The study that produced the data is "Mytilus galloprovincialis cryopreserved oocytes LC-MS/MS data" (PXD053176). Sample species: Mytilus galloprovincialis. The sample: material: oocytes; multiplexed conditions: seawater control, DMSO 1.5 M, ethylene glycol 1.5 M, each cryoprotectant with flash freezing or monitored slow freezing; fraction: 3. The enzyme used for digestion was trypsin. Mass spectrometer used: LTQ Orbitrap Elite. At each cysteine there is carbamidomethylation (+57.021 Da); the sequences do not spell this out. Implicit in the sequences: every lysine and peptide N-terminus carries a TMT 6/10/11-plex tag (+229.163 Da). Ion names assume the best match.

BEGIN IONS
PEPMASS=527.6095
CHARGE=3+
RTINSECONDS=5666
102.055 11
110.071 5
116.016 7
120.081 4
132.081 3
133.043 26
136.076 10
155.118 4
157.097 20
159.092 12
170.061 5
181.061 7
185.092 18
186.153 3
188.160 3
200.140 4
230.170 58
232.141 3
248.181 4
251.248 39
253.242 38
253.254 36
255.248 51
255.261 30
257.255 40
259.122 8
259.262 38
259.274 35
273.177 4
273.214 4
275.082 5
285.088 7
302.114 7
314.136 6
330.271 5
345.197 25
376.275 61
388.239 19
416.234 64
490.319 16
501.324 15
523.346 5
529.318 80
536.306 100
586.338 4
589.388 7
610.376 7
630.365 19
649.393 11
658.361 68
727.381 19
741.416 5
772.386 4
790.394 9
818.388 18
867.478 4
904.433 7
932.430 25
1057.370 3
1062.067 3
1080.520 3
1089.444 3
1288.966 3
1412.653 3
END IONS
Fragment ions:
ion	m/z
y1	376.275
y2	536.306
y3	649.393
b1	345.197
b2	416.234
b3	529.318
b4	658.361
b5	818.388
b6	932.430
a2	388.239
a3	501.324
a4	630.365
a5	790.394
a6	904.433
CN internal	275.082
imm E	102.055
imm C(cam)	133.043
whole tag	230.170
Possible peptides:
1. DALECNICK	very strong, 99%
Modifications: only the fixed ones
Elemental formula: C60[13C]8H115N15[15N]2O21S2
Error: -2.4 ppm
Matched intensity: 53%
Backbone bonds with an ion: 8 of 8
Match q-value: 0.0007
Protein's organism: Mytilus galloprovincialis
Order not shown by the fragments: none